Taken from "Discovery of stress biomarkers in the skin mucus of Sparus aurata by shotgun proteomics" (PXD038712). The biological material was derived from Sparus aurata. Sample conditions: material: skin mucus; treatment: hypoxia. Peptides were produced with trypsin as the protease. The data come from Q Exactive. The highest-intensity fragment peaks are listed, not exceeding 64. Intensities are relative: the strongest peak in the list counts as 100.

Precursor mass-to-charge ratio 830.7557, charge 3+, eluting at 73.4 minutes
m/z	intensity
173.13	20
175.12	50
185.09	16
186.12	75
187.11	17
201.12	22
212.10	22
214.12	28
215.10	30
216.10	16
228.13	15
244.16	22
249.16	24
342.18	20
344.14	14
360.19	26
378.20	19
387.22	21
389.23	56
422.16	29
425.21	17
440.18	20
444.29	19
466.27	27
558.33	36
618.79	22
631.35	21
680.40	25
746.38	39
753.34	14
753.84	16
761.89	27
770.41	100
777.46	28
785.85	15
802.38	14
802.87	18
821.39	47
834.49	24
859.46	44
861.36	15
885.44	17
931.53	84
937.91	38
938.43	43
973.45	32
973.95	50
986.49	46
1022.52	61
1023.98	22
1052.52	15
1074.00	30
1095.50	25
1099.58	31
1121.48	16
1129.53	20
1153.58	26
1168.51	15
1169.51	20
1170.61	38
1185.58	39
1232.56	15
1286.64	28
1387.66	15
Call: LSVSPGPPSSSSNSTSSPGPPPITPR (confidence 0.90)
Formula: C106H172N30O39
Theoretical neutral mass: 2489.2398 Da
Precursor mass error: +2.2 ppm
Bonds covered: 6 of 25
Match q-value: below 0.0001
Observed mass: 2489.245 Da
Stretches of unproven order: L1-S2, V3-S4, P5-S17, P18-G19, P21-P25
Assigned peaks: 175.12 (y1), 680.40 (y6), 777.46 (y7), 389.23 (y7^2), 931.53 (y9), 466.27 (y9^2), 201.12 (b2), 387.22 (b4), 173.13 (a2)
Apparently also in the isolation window: QSGTTYYIDTNQLR (2+, m/z 830.40): 216.10 (b2), 631.35 (y5), 746.38 (y6), 859.46 (y7), 1022.52 (y8), 1185.58 (y9), 1286.64 (y10)